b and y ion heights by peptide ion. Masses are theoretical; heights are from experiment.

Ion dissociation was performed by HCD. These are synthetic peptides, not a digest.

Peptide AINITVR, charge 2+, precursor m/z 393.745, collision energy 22
175.119:0.02 [y1] 185.128:0.20 [b2] 274.187:0.02 [y2] 299.171:0.09 [b3] 301.685:0.03 [y5++] 358.227:0.03 [y6++] 375.235:0.18 [y3] 412.255:0.01 [b4]
488.319:0.14 [y4] 513.303:0.01 [b5] 602.362:1.00 [y5] 715.446:0.01 [y6]

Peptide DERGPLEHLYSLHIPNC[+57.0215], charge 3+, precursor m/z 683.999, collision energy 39
179.048:0.51 [y1] 245.077:0.03 [b2] 293.091:0.46 [y2] 390.144:0.81 [y3] 399.193:0.01 [b7++] 401.178:0.08 [b3] 458.199:0.05 [b4] 467.723:1.00 [b8++]
503.228:0.04 [y4] 524.265:0.58 [b9++] 555.252:0.01 [b5] 605.796:0.29 [b10++] 627.308:0.01 [y10++] 649.312:0.35 [b11++] 668.336:0.14 [b6] 705.854:0.06 [b12++]
774.384:0.05 [b13++] 797.379:0.68 [b7] 934.438:0.21 [b8] 1047.522:0.05 [b9] 1210.585:0.04 [b10] 1297.617:0.05 [b11] 1410.701:0.16 [b12]

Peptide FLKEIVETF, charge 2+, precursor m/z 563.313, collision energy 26
166.086:0.83 [y1] 261.160:0.13 [b2] 267.134:1.00 [y2] 365.729:0.02 [b6++] 389.255:0.03 [b3] 396.177:0.10 [y3] 430.250:0.10 [b7++] 480.774:0.18 [b8++]
495.245:0.04 [y4] 518.297:0.10 [b4] 608.329:0.01 [y5] 631.381:0.26 [b5] 730.450:0.38 [b6] 737.372:0.01 [y6] 859.492:0.62 [b7] 865.467:0.24 [y7]
960.540:0.33 [b8] 978.551:0.03 [y8]

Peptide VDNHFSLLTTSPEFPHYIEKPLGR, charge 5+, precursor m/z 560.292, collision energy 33
215.103:0.03 [b2] 221.642:0.18 [y4++] 232.140:0.05 [y2] 285.690:0.02 [y5++] 307.140:0.01 [b5++] 345.224:0.08 [y3] 350.211:0.01 [y6++] 350.656:0.01 [b6++]
371.545:0.02 [y9+++] 403.896:0.04 [y10+++] 406.753:0.03 [y7++] 407.198:0.02 [b7++] 442.277:0.52 [y4] 452.919:0.03 [y11+++] 463.740:0.02 [b8++] 466.204:0.09 [b4]
488.285:0.11 [y8++] 495.933:0.01 [y12+++] 528.284:1.00 [y13+++] 556.814:0.32 [y9++] 557.295:0.35 [y14+++] 570.372:0.16 [y5] 605.341:0.72 [y10++] 613.273:0.12 [b5]
662.355:0.02 [y17+++] 678.875:0.39 [y11++] 699.415:0.22 [y6] 700.305:0.23 [b6] 743.396:0.19 [y12++] 791.922:0.54 [y13++] 812.499:0.19 [y7] 813.389:0.32 [b7]
835.438:0.25 [y14++] 885.962:0.04 [y15++] 926.473:0.12 [b8] 936.486:0.01 [y16++] 975.562:0.16 [y8] 1112.621:0.05 [y9] 1209.674:0.12 [y10]

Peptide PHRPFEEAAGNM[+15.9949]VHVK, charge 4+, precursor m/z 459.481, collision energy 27
147.113:1.00 [y1] 235.119:0.15 [b2] 246.181:0.30 [y2] 315.176:0.08 [y5++] 372.197:0.11 [y6++] 382.696:0.11 [b6++] 383.240:0.34 [y3] 391.220:0.13 [b3]
400.708:0.55 [y7++] 436.226:0.18 [y8++] 447.217:0.69 [b7++] 451.872:0.19 [b12+++] 482.309:0.43 [y4] 482.735:0.94 [b8++] 518.254:0.68 [b9++] 530.581:0.24 [b14+++]
534.268:0.15 [y14+++] 536.266:0.11 [y10++] 546.765:0.87 [b10++] 563.604:0.12 [b15+++] 579.955:0.48 [y15+++] 603.786:0.79 [b11++] 629.344:0.16 [y5] 677.304:0.15 [b12++]
726.838:0.11 [b13++] 800.408:0.15 [y7]

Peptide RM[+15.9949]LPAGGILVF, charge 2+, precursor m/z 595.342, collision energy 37
166.086:0.36 [y1] 265.155:0.17 [y2] 321.673:0.06 [b6++] 350.184:0.10 [b7++] 406.726:0.03 [b8++] 417.228:0.04 [b3] 585.318:0.03 [b5] 642.339:0.05 [b6]
699.361:0.79 [b7] 812.445:1.00 [b8] 925.529:0.46 [b9] 1024.597:0.03 [b10]

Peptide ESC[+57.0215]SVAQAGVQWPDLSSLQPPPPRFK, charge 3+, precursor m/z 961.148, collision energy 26
147.113:0.08 [y1] 371.224:0.08 [y6++] 377.113:0.07 [b3] 419.750:0.37 [y7++] 464.145:0.06 [b4] 563.213:0.04 [b5] 644.388:0.14 [y5] 741.441:0.16 [y6]
762.309:0.04 [b7] 789.936:0.26 [y14++] 838.493:1.00 [y7] 882.975:0.25 [y15++] 947.005:0.14 [y16++] 966.552:0.10 [y8] 996.539:0.11 [y17++] 1025.049:0.53 [y18++]
1060.568:0.54 [y19++] 1117.494:0.05 [b11] 1124.597:0.33 [y20++] 1160.116:0.89 [y21++] 1209.650:0.12 [y22++] 1253.166:0.17 [y23++] 1253.700:0.24 [y11] 1578.864:0.30 [y14]
1764.943:0.06 [y15]

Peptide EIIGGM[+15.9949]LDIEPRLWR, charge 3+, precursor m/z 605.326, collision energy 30
175.119:0.05 [y1] 243.134:0.19 [b2] 356.218:0.01 [b3] 364.222:0.09 [y5++] 428.743:0.01 [y6++] 485.285:0.14 [y7++] 542.799:0.08 [y8++] 599.341:0.14 [y9++]
672.858:0.04 [y10++] 701.369:0.18 [y11++] 727.436:0.04 [y5] 729.880:1.00 [y12++] 730.380:0.66 [b7] 786.422:0.42 [y13++] 820.429:0.02 [b14++]